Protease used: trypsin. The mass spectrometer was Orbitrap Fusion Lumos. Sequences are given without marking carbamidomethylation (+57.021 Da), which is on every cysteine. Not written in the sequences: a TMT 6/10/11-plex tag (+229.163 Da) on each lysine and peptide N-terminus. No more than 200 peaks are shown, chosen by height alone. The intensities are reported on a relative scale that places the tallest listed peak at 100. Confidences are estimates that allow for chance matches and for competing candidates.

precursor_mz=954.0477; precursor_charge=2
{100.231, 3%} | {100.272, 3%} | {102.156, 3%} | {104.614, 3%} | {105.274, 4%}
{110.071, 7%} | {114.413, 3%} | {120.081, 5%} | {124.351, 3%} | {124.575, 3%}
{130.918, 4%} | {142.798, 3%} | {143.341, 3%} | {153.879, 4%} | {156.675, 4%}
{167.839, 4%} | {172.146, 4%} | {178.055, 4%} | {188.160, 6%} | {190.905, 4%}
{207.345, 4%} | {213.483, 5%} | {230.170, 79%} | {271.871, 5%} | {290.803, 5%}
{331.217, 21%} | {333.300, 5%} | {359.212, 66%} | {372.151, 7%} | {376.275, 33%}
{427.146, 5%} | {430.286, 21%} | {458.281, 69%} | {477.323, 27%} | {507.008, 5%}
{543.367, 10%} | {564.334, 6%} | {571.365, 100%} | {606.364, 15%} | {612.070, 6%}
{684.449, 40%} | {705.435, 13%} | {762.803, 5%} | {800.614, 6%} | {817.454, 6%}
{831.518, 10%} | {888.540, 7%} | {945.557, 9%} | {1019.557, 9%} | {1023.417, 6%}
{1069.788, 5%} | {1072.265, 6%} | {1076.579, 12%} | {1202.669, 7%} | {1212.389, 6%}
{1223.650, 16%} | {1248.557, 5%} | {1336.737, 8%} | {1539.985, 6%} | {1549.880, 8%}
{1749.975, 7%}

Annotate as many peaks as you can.
376.275 = y1, 477.323 = y2, 606.364 = y3, 705.435 = y4, 1019.557 = y7, 1076.579 = y8, 1223.650 = y9, 1336.737 = y10, 359.212 = b1, 458.281 = b2, 571.365 = b3, 684.449 = b4, 831.518 = b5, 888.540 = b6, 945.557 = b7, 1202.669 = b9, 817.454 = y5-NH3, 331.217 = a1, 430.286 = a2, 543.367 = a3, 372.151 = int. GGQE, 120.081 = Imm-F, 230.170 = whole tag

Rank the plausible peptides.
EVLIFGGQEVETK
Reliability: 0.99

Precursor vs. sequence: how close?
Calculation gives m/z 954.0481, hence an error of -0.5 ppm.